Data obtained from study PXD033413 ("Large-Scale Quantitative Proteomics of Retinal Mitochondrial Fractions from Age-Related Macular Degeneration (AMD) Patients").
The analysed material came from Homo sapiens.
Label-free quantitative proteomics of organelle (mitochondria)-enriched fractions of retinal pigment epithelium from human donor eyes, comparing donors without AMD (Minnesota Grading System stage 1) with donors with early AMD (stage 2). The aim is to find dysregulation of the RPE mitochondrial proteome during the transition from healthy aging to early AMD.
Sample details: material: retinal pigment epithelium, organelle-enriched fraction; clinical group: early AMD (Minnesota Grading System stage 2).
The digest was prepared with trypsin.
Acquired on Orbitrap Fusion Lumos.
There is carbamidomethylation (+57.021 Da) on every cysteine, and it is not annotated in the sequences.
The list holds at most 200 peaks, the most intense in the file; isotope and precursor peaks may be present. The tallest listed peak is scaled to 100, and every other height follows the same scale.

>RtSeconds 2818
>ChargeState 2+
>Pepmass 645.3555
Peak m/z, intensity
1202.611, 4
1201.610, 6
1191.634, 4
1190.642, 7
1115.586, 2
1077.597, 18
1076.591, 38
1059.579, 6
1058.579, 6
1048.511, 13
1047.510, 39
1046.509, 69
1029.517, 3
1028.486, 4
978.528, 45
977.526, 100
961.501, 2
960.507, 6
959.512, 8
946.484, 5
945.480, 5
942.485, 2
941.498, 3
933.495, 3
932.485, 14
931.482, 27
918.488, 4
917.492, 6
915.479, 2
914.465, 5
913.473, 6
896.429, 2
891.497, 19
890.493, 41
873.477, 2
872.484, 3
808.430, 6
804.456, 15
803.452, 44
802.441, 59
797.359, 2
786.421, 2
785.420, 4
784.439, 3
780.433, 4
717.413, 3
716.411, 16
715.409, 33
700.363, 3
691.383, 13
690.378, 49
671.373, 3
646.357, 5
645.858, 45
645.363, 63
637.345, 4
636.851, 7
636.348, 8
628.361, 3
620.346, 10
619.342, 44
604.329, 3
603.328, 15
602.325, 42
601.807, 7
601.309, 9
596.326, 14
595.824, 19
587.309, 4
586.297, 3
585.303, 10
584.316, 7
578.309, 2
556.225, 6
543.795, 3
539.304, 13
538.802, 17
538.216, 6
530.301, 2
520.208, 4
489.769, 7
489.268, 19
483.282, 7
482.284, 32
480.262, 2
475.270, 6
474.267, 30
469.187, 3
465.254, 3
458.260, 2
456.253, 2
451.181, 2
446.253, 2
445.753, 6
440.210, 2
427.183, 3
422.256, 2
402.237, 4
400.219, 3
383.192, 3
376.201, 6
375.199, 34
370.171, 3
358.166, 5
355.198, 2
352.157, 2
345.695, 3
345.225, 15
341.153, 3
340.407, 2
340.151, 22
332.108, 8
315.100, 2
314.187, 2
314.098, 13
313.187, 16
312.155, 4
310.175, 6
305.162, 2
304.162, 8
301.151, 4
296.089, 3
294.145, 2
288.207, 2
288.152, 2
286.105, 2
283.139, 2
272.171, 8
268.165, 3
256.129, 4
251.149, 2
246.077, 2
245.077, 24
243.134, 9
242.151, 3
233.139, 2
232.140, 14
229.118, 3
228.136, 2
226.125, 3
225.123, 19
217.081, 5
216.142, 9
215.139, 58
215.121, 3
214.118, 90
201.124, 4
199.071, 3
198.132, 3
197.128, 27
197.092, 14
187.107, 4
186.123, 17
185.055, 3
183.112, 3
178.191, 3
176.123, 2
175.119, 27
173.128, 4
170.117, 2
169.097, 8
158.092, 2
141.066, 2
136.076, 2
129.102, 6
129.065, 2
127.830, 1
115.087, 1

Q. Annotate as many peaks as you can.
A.
y1 175.12
y2 232.14
y3 345.23
y4 482.28
y5 619.34
y6 690.38
y6(2+) 345.70
y7(2+) 402.24
y8 890.49
y8(2+) 445.75
y9 977.53
y9(2+) 489.27
y10 1076.59
y10(2+) 538.80
y11 1190.64
y11(2+) 595.82
b2 214.12
b3 313.19
b4 400.22
b7 671.37
b8 808.43
b9 945.48
b10 1058.58
b11 1115.59
y1-17 158.09
y4-17 465.25
y8-18 872.48
y8-17 873.48
y9-18 959.51
y9-18(2+) 480.26
y10-17 1059.58
y11-17(2+) 587.31
b2-17 197.09
b4-17 383.19
a2 186.12
a8 780.43
a9 917.49
p-18(2+) 636.35
int. VS-18 169.10
int. SL-28 173.13
int. SL-18 183.11
int. VS 187.11
int. SL 201.12
int. HL 251.15
int. NVS-18 283.14
int. NVS 301.15
y1 13C 176.12
b2 13C 215.12
b3 13C 314.19
y8(2+) 13C 446.25
y4 13C 483.28
y9(2+) 13C 489.77
y10(2+) 13C 539.30
y11(2+) 13C 596.33
y5 13C 620.35
p-18(2+) 13C 636.85
y6 13C 691.38
y8 13C 891.50
a9 13C 918.49
b9 13C 946.48
y9-18 13C 960.51
y9 13C 978.53
y10 13C 1077.60

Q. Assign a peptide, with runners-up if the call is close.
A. VNVSSLAHHLGR
Estimated confidence: high

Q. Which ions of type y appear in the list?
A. y1, y2, y3, y4, y5, y6, y7, y8, y9, y10 and y11.

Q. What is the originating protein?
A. Retinol dehydrogenase 11 (RDH11, Q8TC12), residues 173 to 184.

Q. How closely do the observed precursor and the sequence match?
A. The expected m/z is 645.3573, making the error -2.8 ppm.

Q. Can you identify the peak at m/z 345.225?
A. m/z 345.225 = y3; the last 3 residues (LGR), charge 1+.